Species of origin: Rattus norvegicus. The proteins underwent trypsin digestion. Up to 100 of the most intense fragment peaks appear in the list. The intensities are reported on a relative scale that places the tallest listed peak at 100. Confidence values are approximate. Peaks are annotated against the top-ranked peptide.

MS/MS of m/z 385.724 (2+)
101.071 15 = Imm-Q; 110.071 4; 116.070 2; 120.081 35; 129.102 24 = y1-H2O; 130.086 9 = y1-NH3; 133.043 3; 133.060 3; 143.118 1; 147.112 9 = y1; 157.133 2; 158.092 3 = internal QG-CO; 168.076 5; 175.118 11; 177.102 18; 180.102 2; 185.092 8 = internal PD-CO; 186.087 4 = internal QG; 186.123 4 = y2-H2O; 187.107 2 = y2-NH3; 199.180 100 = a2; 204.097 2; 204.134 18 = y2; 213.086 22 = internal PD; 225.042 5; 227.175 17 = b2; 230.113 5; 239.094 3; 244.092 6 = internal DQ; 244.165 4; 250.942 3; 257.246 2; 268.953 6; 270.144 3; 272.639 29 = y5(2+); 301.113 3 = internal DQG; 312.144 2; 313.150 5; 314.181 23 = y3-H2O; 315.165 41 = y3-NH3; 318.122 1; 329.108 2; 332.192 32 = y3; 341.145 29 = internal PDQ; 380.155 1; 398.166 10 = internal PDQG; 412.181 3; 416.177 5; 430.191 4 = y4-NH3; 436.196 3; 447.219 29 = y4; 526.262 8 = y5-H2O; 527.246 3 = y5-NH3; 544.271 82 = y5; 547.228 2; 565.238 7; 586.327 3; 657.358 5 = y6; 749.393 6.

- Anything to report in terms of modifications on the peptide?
  No, nothing to report.

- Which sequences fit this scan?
  ILPDQGK (confidence 99%)

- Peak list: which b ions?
  b2.